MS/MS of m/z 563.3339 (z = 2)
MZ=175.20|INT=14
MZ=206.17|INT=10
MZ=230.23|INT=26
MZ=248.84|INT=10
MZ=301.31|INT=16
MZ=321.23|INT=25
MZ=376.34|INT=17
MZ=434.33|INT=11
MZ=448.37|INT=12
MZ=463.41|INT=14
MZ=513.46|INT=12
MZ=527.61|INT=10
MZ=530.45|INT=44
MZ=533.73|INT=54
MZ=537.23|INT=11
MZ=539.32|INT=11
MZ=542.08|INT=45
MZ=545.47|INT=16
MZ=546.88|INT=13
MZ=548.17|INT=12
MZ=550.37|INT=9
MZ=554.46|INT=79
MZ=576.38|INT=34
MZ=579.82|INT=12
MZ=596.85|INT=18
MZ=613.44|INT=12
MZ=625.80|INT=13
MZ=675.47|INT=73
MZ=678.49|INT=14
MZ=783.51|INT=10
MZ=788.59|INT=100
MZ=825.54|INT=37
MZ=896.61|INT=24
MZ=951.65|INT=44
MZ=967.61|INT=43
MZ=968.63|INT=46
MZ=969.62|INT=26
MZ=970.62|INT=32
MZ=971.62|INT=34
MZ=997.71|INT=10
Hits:
1) (+229.16)-AFQVLYR (almost certain, 99%)
Elemental formula: C51[13C]4H85N12[15N]O12
Calculated mass: 1124.6545 Da
Mass error: -1.1 ppm
Matched intensity: 44%
Bond coverage: 6 of 6
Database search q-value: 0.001
Protein match: MHC class II regulatory factor RFX1 (RFX1, P22670)
Neutral mass: 1124.653 Da
Stretches of unproven order: none
Fragment annotation: {"788.59": "b5", "554.46": "parent-H2O++", "675.47": "b4", "951.65": "b6", "825.54": "y6", "576.38": "b3", "321.23": "y2-NH3", "301.31": "b1", "678.49": "y5", "175.20": "y1", "448.37": "b2", "434.33": "y3-NH3", "550.37": "y4"}

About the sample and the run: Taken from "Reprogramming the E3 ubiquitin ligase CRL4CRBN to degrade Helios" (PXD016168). Sample source (organism): Homo sapiens. Sample conditions: run type: fraction series; strain: Jurkat; material: cells; health: T-cell acute lymphoblastic leukemia cell line; time: 4 hours; tmt channels: vehicle (DMSO) x3, ALV1 1 µM, ALV2 1 µM; fraction: 21. The digesting enzyme was trypsin. How were the spectra acquired? On Orbitrap Fusion Lumos, using CID. MS2 resolution: low (0.5 m/z tolerance).